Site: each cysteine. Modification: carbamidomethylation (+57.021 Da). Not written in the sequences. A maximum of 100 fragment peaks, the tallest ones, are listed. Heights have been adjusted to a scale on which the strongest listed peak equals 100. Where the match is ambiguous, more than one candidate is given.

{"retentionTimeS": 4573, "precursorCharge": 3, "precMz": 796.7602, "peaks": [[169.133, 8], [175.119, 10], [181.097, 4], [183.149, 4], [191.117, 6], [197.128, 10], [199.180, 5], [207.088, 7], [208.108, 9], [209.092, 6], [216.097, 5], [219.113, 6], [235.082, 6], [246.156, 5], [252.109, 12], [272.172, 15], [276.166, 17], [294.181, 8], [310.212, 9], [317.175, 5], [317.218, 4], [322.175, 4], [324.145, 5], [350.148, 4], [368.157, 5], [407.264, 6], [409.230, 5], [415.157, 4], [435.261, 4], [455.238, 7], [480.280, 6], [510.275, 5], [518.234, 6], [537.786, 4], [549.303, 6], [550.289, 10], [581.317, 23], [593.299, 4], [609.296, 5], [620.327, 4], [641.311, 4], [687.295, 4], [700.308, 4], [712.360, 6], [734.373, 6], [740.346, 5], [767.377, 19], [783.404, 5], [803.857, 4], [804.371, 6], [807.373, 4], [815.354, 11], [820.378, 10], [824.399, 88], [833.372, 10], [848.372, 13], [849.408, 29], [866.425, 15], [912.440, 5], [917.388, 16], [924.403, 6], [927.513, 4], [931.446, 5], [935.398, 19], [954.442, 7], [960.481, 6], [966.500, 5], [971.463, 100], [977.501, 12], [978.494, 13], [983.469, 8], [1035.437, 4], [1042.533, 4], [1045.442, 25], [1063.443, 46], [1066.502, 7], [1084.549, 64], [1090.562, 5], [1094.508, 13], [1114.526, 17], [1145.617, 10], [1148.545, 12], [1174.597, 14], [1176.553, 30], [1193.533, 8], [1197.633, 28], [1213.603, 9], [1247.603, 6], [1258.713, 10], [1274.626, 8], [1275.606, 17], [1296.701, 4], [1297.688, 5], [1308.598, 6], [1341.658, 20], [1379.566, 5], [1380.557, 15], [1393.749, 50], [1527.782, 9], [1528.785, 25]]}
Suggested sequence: QPILDANDKPVILFGGEATHPR
Confidence: high, 99%
Other candidates: -
PTMs: none; Chemical formula: C107H170N30O32; Calculated mass: 2387.2597 Da; Backbone bonds with an ion: 12 of 21; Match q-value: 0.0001; Observed mass: 2387.259 Da
Fragment assignments:
y1 +R	175.12
y2 +P	272.17
y3 +H	409.23
y4 +T	510.28
y5 +A	581.32
y7 +GE	767.38
y8 +G	824.40
y9 +F	971.46
y10 +L	1084.55
y11 +I	1197.63
y12 +V	1296.70
y13 +P	1393.75
y8-NH3	807.37
y9-NH3	954.44
y18-NH3++	960.48
b2-H2O	208.11
b2-NH3	209.09
b3-NH3	322.18
b4-NH3	435.26
b5-H2O	549.30
b5-NH3	550.29
b7-H2O	734.37
b8-H2O	849.41
b9-H2O	977.50
b9-NH3	978.49
b10-H2O++	537.79
b11-NH3	1174.60
internal PV-CO	169.13
internal PV	197.13
internal PVI	310.21
Likely also present: TEHTQNHSQIVMAEAMTYAVK, 3+, precursor 797.05. Ions: y3 317.22, b3 368.16, y4 480.28, y7 783.40, y8 912.44, b8 935.40, y10 1114.53, b11 1275.61

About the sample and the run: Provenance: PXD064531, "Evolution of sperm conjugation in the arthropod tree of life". Proteins were digested with trypsin. For these measurements the instrument was Orbitrap Fusion Lumos.